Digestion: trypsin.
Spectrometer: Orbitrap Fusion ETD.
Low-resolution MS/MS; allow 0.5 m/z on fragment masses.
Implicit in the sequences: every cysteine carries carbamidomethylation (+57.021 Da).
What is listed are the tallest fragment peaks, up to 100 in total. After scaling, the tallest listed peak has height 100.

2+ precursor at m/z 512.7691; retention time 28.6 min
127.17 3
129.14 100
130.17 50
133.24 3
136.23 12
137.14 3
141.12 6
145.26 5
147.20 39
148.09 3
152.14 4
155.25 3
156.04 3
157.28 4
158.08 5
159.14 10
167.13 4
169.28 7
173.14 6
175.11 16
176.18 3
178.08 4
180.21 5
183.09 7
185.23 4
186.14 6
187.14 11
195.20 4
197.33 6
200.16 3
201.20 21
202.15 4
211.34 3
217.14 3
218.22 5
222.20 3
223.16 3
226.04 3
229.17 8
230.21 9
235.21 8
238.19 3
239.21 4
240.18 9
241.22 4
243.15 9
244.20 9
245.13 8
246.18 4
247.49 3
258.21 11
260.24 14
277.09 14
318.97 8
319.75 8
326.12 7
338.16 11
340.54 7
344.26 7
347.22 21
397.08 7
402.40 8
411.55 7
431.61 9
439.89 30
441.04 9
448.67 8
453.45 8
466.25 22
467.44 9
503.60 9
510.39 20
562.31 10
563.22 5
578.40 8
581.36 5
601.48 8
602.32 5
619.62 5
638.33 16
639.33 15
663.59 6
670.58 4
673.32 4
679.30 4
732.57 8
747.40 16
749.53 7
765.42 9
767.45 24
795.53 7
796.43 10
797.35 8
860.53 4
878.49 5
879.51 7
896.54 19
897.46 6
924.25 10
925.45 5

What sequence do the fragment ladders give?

The precursor ion (m/z 512.7691, charge 2+) has a neutral mass of 1023.524 Da.

Stepping through the y ions from the C-terminus, beginning from water plus a proton (19.018):
y1 147.20: +128.18 = K/Q
y2 260.24: +113.04 = L/I
y3 347.22: +86.98 = S
y4 510.39: +163.17 = Y
y5 638.33: +127.94 = K/Q
y6 767.45: +129.12 = E
y7 896.54: +129.09 = E
Between the last y ion and the whole peptide (MH+): 127.99 = maybe K/Q, or A + G; order not shown

b-ion ladder, read starting at the N-terminus, from a single proton (1.007):
b 129.14: +128.13 = maybe K/Q, or A + G; order not shown
b 258.21: +129.07 = E
b 765.42: +507.21 = unidentified residues
Last b ion to MH+ minus water: 241.10 = maybe K/Q + L/I; order not shown

Partial sequence: <128.13>EE(K/Q)YSL(K/Q). Read L as L or I.

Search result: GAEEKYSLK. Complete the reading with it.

- GA: calculated 128.059, observed 128.13
Its calculated mass is 1023.524 Da, and the precursor gives 1023.524.

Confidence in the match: 99%
Peak identities: y1 147.20, y2 260.24, y3 347.22, y4 510.39, y5 638.33, y6 767.45, y7 896.54, b2 129.14, b3 258.21, b7 765.42, y6-H2O 749.53, y7-NH3 879.51, b3-H2O 240.18, b7-H2O 747.40, b8-H2O 860.53, a3 230.21, b8^2 or y7-H2O^2 439.89, imm(Y) 136.23, y7 M+1 897.46